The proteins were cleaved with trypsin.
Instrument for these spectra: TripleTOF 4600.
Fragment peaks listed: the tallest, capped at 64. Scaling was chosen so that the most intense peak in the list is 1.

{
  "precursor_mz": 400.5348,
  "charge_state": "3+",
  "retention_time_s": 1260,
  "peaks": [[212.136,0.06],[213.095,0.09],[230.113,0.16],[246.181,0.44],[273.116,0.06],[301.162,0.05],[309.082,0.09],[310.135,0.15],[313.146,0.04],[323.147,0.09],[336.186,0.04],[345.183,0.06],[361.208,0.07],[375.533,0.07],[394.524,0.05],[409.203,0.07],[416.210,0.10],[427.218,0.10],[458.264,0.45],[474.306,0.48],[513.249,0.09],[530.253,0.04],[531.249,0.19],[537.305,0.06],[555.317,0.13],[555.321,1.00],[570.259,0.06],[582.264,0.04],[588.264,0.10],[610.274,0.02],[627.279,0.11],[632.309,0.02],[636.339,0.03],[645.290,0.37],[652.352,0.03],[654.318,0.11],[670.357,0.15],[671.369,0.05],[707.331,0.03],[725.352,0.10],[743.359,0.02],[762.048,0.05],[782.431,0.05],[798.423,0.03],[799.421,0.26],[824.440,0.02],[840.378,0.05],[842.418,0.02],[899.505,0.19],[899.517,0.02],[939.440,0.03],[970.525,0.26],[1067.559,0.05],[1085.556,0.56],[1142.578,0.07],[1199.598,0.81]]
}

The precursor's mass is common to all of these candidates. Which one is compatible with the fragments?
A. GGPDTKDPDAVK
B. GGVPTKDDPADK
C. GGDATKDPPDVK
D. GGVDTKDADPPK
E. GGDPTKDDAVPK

Option: C; peptide: GGDATKDPPDVK. Number of matched b and y ions: 3 for A, 2 for B, 11 for C, 2 for D and 3 for E.

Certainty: 99%
Peak identities:
246.181	y2
361.208	y3
458.264	y4
555.317	y5
798.423	y7
970.525	y9
1085.556	y10
1142.578	y11
530.253	b6
645.290	b7
323.147	b7^2
537.305	y5-H2O
627.279	b7-H2O
394.524	prec-H2O^3
1199.598	prec